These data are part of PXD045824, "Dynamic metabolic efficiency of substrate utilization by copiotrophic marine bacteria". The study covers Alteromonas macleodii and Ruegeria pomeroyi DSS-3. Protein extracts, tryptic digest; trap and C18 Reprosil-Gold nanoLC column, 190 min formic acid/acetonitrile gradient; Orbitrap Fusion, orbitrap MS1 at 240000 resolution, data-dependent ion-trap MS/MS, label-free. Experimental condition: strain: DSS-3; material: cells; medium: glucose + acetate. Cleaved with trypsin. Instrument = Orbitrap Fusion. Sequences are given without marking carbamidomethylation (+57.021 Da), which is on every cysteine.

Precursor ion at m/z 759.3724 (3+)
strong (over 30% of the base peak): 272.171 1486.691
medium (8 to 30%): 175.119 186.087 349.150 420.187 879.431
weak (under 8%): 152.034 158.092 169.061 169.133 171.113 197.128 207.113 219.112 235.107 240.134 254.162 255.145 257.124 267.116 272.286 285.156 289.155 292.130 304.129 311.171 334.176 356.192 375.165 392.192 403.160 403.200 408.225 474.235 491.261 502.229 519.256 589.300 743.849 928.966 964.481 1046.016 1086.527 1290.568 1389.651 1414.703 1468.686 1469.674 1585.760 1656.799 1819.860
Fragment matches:
ion	m/z
a2	158.092
b2-NH3	169.061
VP-CO internal	169.133
AV internal	171.113
y1	175.119
b2	186.087
VP internal	197.128
YA-CO internal	207.113
YA internal	235.107
y2-H2O	254.162
y2-NH3	255.145
y2	272.171
VGQ internal	285.156
QY internal	292.130
PVGG internal	311.171
YAV internal	334.176
b3	349.150
a4	392.192
b4-NH3	403.160
b4	420.187
a5	491.261
b5-NH3	502.229
b5	519.256
y14-H2O++	743.849
y17++	879.431
y18++	928.966
y19++	964.481
y20++	1046.016
y14-H2O	1486.691
What it could be:
1) GQYAVPVGGVGQGYRDEVGDPR [0.90]
Chemical formula: C98H150N30O33 | Intensity explained: 85% | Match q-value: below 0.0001 | Measured neutral mass: 2275.095 Da | Stretches of unproven order: G1-Q2, P6-D20